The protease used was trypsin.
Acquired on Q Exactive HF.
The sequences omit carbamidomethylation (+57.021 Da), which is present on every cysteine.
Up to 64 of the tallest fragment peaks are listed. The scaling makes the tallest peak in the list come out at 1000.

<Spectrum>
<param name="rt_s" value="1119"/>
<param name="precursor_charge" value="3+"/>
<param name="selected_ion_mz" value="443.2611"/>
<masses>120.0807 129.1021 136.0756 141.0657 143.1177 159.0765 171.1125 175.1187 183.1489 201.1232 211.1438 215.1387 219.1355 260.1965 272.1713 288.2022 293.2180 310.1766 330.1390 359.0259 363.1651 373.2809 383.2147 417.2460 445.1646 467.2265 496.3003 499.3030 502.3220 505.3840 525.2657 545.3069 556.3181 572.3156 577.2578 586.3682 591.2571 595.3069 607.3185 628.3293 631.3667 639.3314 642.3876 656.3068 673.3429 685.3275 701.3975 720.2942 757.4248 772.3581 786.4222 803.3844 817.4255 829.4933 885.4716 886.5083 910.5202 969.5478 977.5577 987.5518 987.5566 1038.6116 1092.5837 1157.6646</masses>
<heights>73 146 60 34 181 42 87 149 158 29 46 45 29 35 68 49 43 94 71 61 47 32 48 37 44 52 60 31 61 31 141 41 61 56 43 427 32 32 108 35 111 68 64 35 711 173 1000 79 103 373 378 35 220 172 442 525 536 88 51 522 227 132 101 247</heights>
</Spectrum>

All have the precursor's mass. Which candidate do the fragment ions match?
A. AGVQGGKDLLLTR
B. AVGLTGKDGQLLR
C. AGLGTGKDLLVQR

B, that is, AVGLTGKDGQLLR. For the b and y ions, the match counts are 1 for A, 9 for B and 1 for C.

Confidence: 0.99
Marked peaks: 175.1187 y1 | 288.2022 y2 | 586.3682 y5 | 701.3975 y6 | 829.4933 y7 | 886.5083 y8 | 987.5566 y9 | 1157.6646 y11 | 171.1125 b2 | 969.5478 y9-H2O | 143.1177 a2